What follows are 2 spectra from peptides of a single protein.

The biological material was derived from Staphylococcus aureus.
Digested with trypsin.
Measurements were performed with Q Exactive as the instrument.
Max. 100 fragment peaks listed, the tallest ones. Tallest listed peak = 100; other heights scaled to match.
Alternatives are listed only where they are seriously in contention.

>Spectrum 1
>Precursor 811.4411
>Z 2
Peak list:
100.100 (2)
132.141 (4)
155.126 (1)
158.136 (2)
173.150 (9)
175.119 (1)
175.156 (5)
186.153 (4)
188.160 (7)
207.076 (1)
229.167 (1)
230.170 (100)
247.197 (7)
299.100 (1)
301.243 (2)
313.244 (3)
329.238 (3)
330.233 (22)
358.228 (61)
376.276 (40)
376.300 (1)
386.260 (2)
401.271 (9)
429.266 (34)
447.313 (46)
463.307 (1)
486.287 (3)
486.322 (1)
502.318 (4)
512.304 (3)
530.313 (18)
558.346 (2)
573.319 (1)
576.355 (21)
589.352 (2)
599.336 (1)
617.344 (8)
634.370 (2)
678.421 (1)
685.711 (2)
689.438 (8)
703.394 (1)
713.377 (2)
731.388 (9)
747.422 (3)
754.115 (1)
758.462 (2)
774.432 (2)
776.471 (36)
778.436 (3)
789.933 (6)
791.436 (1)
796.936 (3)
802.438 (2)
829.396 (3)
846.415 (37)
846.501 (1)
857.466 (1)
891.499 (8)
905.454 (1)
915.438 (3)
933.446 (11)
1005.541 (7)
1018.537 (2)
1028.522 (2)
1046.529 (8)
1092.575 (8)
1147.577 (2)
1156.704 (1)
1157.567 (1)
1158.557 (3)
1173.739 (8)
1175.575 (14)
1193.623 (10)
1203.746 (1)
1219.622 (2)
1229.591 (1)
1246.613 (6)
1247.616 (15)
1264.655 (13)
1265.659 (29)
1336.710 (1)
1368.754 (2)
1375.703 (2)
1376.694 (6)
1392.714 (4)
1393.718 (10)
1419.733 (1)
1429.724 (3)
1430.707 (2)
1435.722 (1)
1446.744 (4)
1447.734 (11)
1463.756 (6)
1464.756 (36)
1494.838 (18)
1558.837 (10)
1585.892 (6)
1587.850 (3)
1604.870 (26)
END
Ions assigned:
| m/z | ion |
|---|---|
| 376.276 | y1 +K[TMT6plex] |
| 447.313 | y2 +A |
| 576.355 | y3 +E |
| 689.438 | y4 +L |
| 776.471 | y5 +S |
| 891.499 | y6 +D |
| 1005.541 | y7 +N |
| 1092.575 | y8 +S |
| 1193.623 | y9 +T |
| 1264.655 | y10 +A |
| 358.228 | b1 +[TMT6plex]-Q |
| 429.266 | b2 +A |
| 530.313 | b3 +T |
| 617.344 | b4 +S |
| 731.388 | b5 +N |
| 846.415 | b6 +D |
| 933.446 | b7 +S |
| 1046.529 | b8 +L |
| 1175.575 | b9 +E |
| 1246.613 | b10 +A |
| 558.346 | y3-H2O |
| 758.462 | y5-H2O |
| 512.304 | b3-H2O |
| 599.336 | b4-H2O |
| 713.377 | b5-H2O |
| 829.396 | b6-NH3 |
| 915.438 | b7-H2O |
| 1028.522 | b8-H2O |
| 1157.567 | b9-H2O |
| 1158.557 | b9-NH3 |
| 1229.591 | b10-NH3 |
| 330.233 | a1 |
| 401.271 | a2 |
| 502.318 | a3 |
| 589.352 | a4 |
| 703.394 | a5 |
| 905.454 | a7 |
| 1018.537 | a8 |
| 1147.577 | a9 |
| 802.438 | p-H2O^2+ |
| 230.170 | tag ion |
Proposed peptide: [TMT6plex]-QATSNDSLEAK[TMT6plex]
Certainty: 0.99
Not ruled out: nothing close

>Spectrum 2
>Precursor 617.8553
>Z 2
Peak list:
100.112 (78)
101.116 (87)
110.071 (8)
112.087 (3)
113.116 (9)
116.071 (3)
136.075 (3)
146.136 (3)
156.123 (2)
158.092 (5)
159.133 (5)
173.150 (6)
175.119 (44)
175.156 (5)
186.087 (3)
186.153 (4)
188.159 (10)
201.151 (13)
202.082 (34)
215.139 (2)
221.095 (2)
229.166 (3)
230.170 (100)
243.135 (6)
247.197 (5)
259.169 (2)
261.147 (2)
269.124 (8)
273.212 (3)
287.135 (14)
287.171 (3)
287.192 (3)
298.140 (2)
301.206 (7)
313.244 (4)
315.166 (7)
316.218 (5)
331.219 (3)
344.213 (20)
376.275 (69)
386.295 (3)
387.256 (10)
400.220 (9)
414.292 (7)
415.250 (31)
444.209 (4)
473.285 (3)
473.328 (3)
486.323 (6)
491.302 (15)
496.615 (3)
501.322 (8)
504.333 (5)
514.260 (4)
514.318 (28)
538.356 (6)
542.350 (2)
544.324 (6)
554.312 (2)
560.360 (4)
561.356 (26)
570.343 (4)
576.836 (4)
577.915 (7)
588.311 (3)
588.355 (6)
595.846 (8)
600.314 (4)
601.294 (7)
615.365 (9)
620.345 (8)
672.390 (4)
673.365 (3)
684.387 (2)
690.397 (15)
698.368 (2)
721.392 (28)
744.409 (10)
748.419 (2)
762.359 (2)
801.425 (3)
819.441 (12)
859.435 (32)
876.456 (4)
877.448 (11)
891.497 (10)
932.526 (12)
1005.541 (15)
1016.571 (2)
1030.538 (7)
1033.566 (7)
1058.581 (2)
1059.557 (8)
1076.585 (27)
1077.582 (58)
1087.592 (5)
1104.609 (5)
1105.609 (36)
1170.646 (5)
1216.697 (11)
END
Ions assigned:
| m/z | ion |
|---|---|
| 376.275 | y1 +K[TMT6plex] |
| 491.302 | y2 +D |
| 620.345 | y3 +E |
| 721.392 | y4 +T |
| 891.497 | y6 +AV |
| 344.213 | b1 +[TMT6plex]-N |
| 415.250 | b2 +A |
| 514.318 | b3 +V |
| 615.365 | b4 +T |
| 744.409 | b5 +E |
| 859.435 | b6 +D |
| 316.218 | a1 |
| 387.256 | a2 |
| 486.323 | a3 |
| 230.170 | tag ion |
Proposed peptide: [TMT6plex]-NAVTEDK[TMT6plex]
Certainty: 0.99
Not ruled out: nothing close

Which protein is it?
Uncharacterized protein SAV0385 (SAV0385, P60854).

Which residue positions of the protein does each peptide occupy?
NAVTEDK (180-186), QATSNDSLEAK (277-287).

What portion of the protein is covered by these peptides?
18 of its 318 residues (6%).